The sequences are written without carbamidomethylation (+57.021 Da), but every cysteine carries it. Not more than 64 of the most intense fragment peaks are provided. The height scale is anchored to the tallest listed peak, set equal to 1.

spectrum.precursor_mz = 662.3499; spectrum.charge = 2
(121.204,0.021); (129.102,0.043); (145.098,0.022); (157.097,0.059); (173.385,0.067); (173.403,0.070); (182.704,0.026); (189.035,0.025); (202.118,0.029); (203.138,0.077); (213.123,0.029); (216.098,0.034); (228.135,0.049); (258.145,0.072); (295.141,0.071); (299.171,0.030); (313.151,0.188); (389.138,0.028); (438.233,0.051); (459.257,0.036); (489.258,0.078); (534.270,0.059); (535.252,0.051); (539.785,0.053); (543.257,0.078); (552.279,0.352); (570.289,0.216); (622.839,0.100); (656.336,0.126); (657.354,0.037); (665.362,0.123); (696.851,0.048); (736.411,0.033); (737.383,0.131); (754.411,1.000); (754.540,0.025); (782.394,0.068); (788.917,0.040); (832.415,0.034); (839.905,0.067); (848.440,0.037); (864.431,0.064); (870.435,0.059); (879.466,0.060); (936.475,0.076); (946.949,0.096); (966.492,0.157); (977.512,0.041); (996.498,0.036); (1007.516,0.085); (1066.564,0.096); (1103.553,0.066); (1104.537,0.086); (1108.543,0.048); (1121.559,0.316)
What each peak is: 203.138 (y2 +LA) | 459.257 (y5 +AAN) | 657.354 (y7 +PT) | 754.411 (y8 +P) | 1066.564 (y11 +PSQ) | 157.097 (b2 +GV) | 258.145 (b3 +T) | 570.289 (b6 +PSQ) | 936.475 (b10) | 1007.516 (b11 +A) | 1121.559 (b12 +N) | 299.171 (y3-H2O) | 737.383 (y8-NH3) | 552.279 (b6-H2O) | 1103.553 (b12-H2O) | 1104.537 (b12-NH3) | 129.102 (a2) | 216.098 (internal-SQ) | 228.135 (internal-NL) | 295.141 (internal-PSQ-H2O) | 313.151 (internal-PSQ) | 438.233 (internal-PPTAA)
Proposed peptide: GVTPSQPPTAANLA
Chance of being right: 0.99
Modifications: none
Theoretical neutral mass: 1322.6830 Da
Bond coverage: 8 of 13
Protein: Uncharacterized protein (FEAC_00890, A0A0D8FYY8)
Species: Ferrimicrobium acidiphilum
Residues the ladder does not order: G1-V2, P4-Q6, P8-T9, L13-A14

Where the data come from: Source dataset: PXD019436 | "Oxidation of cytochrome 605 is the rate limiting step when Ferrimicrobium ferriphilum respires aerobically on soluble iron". Organism(s): Ferrimicrobium acidiphilum DSM 19497. Cells lysed in 1% SDS with sonication, reduced with TCEP, alkylated with iodoacetamide, chloroform-methanol precipitated, trypsin digested, SepPak cleaned, basic reverse phase fractionated into 12 fractions; nano C18 LC on Orbitrap Fusion, DDA HCD. Digestion of the proteins employed trypsin. Acquisition: HCD on Orbitrap Fusion.